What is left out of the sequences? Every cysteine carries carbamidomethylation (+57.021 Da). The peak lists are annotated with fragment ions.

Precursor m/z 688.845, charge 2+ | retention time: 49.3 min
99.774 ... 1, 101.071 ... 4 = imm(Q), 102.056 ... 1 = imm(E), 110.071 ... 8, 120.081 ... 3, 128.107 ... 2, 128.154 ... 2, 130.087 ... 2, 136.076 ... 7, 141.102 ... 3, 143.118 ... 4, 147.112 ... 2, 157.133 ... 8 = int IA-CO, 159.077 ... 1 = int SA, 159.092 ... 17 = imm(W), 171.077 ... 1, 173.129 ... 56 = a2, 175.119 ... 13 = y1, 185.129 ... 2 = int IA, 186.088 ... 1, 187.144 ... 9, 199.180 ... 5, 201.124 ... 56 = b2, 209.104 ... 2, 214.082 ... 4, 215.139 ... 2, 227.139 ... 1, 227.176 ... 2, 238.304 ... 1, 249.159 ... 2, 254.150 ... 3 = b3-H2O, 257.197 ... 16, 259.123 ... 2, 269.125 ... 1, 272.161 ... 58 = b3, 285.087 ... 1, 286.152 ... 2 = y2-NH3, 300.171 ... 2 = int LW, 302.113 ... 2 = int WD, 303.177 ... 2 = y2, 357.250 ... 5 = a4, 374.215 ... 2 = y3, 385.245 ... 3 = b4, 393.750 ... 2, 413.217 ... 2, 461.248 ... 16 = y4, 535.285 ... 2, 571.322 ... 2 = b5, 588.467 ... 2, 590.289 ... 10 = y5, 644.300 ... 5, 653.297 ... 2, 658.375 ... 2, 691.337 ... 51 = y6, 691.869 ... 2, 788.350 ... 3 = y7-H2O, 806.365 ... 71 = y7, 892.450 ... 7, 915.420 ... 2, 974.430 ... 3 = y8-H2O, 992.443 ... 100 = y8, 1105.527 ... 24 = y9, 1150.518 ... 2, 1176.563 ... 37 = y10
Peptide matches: {"SIALWDTESAQR": "high"}
Chemical formula: C59H93N17O21 | Share of listed intensity explained: 83% | Backbone bonds with an ion: 10 of 11 | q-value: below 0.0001 | Species: Schistosoma mansoni | Residues the ladder does not order: S1-I2

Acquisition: Taxon: Schistosoma mansoni. Experimental condition: material: esophageal fragment; time: adult, 45 days after mouse infection. Proteins were cut into peptides with trypsin.